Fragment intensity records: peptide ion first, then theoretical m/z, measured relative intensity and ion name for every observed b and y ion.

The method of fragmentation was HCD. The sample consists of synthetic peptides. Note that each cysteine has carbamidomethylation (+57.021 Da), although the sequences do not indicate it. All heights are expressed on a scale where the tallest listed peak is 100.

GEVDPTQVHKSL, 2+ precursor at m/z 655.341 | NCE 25
187.071	48	b2
219.134	9	y2
286.140	19	b3
347.229	22	y3
401.167	33	b4
455.261	74	y8(2+)
484.288	24	y4
512.775	33	y9(2+)
546.278	11	b10(2+)
562.309	56	y10(2+)
583.356	11	y5
589.794	24	b11(2+)
626.830	4	y11(2+)
727.326	8	b7
812.462	5	y7
826.394	15	b8
909.515	100	y8
963.453	17	b9
1024.542	38	y9
1091.548	6	b10
1123.611	10	y10

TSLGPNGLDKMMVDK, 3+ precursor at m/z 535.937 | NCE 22
147.113	3	y1
189.087	25	b2
302.171	3	b3
359.193	3	b4
376.196	1	y6(2+)
624.310	23	y11(2+)
652.820	69	y12(2+)
709.363	100	y13(2+)
751.384	1	y6
752.879	16	y14(2+)

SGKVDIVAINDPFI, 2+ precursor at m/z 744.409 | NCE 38
132.102	10	y1
273.156	25	b3
279.170	61	y2
350.205	5	b7(2+)
372.224	50	b4
376.223	100	y3
385.724	3	b8(2+)
442.266	4	b9(2+)
487.251	57	b5
491.250	12	y4
556.801	5	b11(2+)
600.335	65	b6
672.382	5	y12(2+)
699.404	51	b7
770.441	59	b8
883.525	19	b9
1112.595	24	b11

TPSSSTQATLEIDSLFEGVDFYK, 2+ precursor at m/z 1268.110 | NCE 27
147.113	17	y1
457.245	33	y3
572.271	77	y4
689.310	37	b7
728.361	80	y6
760.347	68	b8
857.404	52	y7
861.395	40	b9
974.479	70	b10
1004.472	100	y8
1103.521	52	b11
1204.589	63	y10
1319.615	95	y11
1432.699	96	y12
1531.749	40	b15
1561.742	96	y13
1674.826	59	y14
1775.874	63	y15
1846.911	61	y16

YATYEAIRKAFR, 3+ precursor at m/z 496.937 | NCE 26
175.119	1	y1
235.108	30	b2
322.187	1	y2
336.155	4	b3
339.214	1	y5(2+)
393.224	1	y3
395.756	1	y6(2+)
431.275	5	y7(2+)
484.745	1	b8(2+)
495.796	10	y8(2+)
499.219	1	b4
521.319	1	y4
577.327	20	y9(2+)
584.311	1	b10(2+)
627.851	100	y10(2+)
663.370	37	y11(2+)